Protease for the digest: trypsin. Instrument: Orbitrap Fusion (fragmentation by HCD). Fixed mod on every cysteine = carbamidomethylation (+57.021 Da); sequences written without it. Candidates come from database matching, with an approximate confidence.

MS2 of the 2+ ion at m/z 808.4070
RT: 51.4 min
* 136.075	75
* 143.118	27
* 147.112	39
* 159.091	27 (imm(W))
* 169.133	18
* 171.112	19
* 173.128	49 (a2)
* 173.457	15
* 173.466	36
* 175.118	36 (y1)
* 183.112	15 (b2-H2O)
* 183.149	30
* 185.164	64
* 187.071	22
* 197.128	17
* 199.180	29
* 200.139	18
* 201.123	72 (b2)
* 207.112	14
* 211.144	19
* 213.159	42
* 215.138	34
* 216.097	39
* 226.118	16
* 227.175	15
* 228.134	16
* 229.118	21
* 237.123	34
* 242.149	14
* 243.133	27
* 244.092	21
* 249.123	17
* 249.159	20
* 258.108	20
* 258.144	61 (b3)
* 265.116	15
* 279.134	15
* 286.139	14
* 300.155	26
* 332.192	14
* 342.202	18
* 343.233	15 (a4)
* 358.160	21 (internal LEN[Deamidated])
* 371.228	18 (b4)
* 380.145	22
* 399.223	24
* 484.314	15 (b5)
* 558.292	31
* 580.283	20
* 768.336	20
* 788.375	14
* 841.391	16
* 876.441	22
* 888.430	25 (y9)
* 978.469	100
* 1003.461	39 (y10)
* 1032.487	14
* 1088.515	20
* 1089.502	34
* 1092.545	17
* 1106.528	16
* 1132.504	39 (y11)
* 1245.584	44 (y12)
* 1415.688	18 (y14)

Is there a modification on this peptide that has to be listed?
Yes. Reportable: deamidation on N7.

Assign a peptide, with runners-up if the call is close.
TVGILEN[Deamidated]GSWGPTAGR (confidence 99%)

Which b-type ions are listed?
b2, b3, b4 and b5.

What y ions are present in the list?
y1, y9, y10, y11, y12 and y14.

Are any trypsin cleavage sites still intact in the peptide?
There are none.